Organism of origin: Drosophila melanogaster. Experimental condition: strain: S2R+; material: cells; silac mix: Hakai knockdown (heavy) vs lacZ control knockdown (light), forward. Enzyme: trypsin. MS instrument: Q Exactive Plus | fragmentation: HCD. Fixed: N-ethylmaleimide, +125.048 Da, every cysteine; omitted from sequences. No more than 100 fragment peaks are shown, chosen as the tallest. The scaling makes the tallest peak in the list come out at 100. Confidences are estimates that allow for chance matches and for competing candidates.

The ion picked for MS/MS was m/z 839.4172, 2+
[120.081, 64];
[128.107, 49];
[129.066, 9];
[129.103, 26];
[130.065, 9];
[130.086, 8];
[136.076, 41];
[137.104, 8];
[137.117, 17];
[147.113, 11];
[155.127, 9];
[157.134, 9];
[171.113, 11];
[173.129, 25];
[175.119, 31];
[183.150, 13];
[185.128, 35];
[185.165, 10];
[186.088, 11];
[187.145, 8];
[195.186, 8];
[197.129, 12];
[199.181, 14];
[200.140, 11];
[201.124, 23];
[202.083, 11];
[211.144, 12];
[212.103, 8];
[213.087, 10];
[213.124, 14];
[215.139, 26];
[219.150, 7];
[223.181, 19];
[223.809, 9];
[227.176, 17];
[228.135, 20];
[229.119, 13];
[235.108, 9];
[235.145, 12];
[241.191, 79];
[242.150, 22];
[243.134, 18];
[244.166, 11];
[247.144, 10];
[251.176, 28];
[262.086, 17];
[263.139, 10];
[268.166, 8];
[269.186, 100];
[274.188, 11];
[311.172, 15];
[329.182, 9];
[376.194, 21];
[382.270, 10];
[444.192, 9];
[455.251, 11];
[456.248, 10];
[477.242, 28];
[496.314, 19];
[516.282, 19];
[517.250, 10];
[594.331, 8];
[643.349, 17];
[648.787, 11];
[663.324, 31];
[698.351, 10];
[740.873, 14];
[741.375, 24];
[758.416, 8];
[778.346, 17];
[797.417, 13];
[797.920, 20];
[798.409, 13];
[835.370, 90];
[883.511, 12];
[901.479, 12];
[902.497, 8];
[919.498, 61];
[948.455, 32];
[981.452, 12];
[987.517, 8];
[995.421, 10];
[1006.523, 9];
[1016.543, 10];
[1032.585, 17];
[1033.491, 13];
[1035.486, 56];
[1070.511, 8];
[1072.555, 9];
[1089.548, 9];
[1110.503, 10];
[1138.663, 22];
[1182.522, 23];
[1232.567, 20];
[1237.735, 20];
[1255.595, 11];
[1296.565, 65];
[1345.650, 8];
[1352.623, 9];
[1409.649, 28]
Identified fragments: 269.186 b2, 835.370 y7, 241.191 a2, 1296.565 y11, 1035.486 y9, 128.107 a1, 948.455 y8, 663.324 y5, 175.119 y1, 477.242 y4, 251.176 b2-18, 1409.649 y12, 1182.522 y10, 376.194 y3, 1232.567 y11-64, 496.314 b4, 778.346 y6, 643.349 b5, 648.787 y11(2+), 382.270 b3, 1345.650 y12-64
Putative peptide: [Acetyl]-LLINM[Oxidation]SIGDWTSNR (prob. 85%); something unlisted (prob. 15%)
Elemental formula: C72H116N20O24S
Calculated monoisotopic mass: 1676.8192 Da
Mass error: +0.4 ppm
Matched intensity: 40%
Backbone bonds with an ion: 11 of 13
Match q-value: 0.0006
From protein: Replication protein A 70 kDa DNA-binding subunit (RPA1, Q24492)
Organism: Drosophila melanogaster
Measured neutral mass: 1676.820 Da